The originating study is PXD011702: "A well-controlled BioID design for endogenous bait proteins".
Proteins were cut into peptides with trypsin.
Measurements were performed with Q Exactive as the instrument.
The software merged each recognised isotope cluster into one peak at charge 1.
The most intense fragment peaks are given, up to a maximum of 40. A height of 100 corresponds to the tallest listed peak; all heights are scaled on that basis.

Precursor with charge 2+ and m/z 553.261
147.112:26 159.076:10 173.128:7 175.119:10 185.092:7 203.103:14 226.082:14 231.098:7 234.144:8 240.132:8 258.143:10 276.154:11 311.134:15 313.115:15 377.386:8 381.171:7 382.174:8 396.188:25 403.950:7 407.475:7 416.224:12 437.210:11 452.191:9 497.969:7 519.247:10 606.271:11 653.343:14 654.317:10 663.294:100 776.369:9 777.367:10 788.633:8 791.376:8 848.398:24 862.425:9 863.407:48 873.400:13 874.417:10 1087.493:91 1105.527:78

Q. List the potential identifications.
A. QNSLGSNEEK [99%]

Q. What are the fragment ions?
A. 147.11 is y1+, 276.15 is y2+, 606.27 is y5+, 663.29 is y6+, 776.37 is y7+, 863.41 is y8+, 258.14 is y2-H2O+, 226.08 is b2-NH3+, 313.12 is b3-NH3+

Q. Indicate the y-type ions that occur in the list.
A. y1, y2, y5, y6, y7 and y8.

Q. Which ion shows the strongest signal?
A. The ion y6+ gives the peak at m/z 663.294; it corresponds to the last 6 residues (GSNEEK), charge 1+.

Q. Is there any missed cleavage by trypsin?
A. None present.

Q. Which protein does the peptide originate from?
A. WW domain-binding protein 4 (WBP4, O75554), residues 275 to 284.